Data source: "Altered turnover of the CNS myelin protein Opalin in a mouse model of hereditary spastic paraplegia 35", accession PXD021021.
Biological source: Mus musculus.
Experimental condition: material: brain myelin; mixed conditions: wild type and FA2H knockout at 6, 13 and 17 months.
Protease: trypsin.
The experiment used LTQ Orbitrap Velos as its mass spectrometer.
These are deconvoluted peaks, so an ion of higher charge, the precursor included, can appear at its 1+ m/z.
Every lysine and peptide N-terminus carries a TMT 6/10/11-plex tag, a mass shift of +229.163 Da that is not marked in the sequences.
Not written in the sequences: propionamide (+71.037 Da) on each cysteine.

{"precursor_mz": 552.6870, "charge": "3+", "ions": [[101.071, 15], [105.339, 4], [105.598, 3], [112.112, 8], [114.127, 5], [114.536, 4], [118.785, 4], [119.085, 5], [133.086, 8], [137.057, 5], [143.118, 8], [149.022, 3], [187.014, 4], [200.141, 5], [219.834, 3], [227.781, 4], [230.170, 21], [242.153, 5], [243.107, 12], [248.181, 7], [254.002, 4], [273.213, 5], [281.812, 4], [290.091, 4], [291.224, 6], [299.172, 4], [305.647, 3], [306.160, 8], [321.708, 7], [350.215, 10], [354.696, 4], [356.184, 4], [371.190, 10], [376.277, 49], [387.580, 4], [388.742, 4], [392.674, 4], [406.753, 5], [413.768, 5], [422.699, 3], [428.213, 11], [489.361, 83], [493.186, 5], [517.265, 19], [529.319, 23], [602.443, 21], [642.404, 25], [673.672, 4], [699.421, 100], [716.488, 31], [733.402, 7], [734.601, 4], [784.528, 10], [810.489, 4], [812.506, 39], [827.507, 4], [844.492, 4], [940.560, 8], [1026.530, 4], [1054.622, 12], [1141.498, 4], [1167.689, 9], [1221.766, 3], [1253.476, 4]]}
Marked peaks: 699.421 -> b5; 489.361 -> y2; 376.277 -> y1; 812.506 -> b6; 716.488 -> y4; 642.404 -> b4; 529.319 -> b3; 602.443 -> y3; 230.170 -> tag ion; 101.071 -> imm(Q); 243.107 -> QN internal; 1054.622 -> b8; 1167.689 -> b9; 940.560 -> b7; 299.172 -> GLQ internal; 827.507 -> y5-NH3
Sequence: EGLLGLQNLLK, 99%
Modifications: only the fixed ones
Formula: C70[13C]8H136N16[15N]2O20
Backbone bonds with an ion: 8 of 10
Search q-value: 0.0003
Observed mass: 1655.039 Da